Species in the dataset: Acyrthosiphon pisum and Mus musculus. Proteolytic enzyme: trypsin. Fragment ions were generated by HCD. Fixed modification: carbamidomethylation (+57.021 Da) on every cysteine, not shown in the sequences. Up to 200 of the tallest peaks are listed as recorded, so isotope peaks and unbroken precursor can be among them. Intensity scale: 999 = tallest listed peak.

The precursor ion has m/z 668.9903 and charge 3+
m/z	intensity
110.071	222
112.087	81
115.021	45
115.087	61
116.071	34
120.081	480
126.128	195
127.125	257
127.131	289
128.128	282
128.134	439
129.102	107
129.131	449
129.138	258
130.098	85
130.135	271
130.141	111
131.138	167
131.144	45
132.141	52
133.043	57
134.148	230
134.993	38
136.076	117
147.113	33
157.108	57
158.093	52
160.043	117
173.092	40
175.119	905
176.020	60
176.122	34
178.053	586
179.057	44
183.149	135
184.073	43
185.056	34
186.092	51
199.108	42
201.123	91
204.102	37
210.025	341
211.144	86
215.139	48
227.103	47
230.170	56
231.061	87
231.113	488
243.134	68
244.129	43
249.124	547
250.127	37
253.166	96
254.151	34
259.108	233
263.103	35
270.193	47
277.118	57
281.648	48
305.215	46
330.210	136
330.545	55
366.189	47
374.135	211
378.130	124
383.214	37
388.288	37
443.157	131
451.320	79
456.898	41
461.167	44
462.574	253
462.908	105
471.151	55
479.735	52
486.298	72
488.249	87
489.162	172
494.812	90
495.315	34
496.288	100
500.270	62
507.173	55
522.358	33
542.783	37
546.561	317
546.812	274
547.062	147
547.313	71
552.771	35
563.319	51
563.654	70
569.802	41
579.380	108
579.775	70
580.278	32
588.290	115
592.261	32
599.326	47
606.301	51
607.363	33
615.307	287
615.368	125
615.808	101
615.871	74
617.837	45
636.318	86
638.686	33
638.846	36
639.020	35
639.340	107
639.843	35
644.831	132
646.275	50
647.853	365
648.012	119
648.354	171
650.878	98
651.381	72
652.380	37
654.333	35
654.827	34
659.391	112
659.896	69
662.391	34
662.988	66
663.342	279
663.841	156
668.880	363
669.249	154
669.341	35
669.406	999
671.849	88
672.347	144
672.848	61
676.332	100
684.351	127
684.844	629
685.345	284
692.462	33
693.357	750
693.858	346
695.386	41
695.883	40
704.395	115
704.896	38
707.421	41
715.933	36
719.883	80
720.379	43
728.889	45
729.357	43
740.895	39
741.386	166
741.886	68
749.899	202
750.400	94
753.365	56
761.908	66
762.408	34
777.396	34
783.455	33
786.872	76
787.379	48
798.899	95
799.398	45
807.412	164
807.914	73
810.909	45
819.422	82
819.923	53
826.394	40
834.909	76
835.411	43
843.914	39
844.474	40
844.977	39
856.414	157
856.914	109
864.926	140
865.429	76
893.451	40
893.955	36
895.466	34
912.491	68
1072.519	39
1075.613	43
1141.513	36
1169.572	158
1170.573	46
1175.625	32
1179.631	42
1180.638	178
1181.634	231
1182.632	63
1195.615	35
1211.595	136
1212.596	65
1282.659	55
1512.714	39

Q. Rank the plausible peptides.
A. EFDDLPLAEQREACRR 99%

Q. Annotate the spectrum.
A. 112.087 is immonium R-NH3 | 120.081 is immonium F | 133.043 is immonium C(cam) | 157.108 is y1-H2O+ | 158.093 is y1-NH3+ | 175.119 is y1+ | 176.122 is y1+ 13C | 249.124 is a2+ | 250.127 is a2+ 13C | 259.108 is b2-H2O+ | 277.118 is b2+ | 281.648 is y4++ | 374.135 is b3-H2O+ | 378.130 is internal FDD | 479.735 is y7-NH3++ | 488.249 is y7++ | 489.162 is b4-H2O+ | 507.173 is b4+ | 552.771 is y8++ | 579.775 is y9-NH3++ | 580.278 is y9-NH3++ 13C | 588.290 is y9++ | 636.318 is y10-NH3++ | 644.831 is y10++ | 662.988 is precursor-H2O+++ | 684.351 is y11-H2O++ | 684.844 is y11-NH3++ | 685.345 is y11-NH3++ 13C | 693.357 is y11++ | 693.858 is y11++ 13C | 695.386 is internal PLAEQR | 740.895 is y12-H2O++ | 741.386 is y12-NH3++ | 741.886 is y12-NH3++ 13C | 749.899 is y12++ | 750.400 is y12++ 13C | 798.899 is y13-NH3++ | 799.398 is y13-NH3++ 13C | 807.412 is y13++ | 807.914 is y13++ 13C | 856.414 is y14-NH3++ | 856.914 is y14-NH3++ 13C | 864.926 is y14++ | 865.429 is y14++ 13C | 1141.513 is b10-NH3+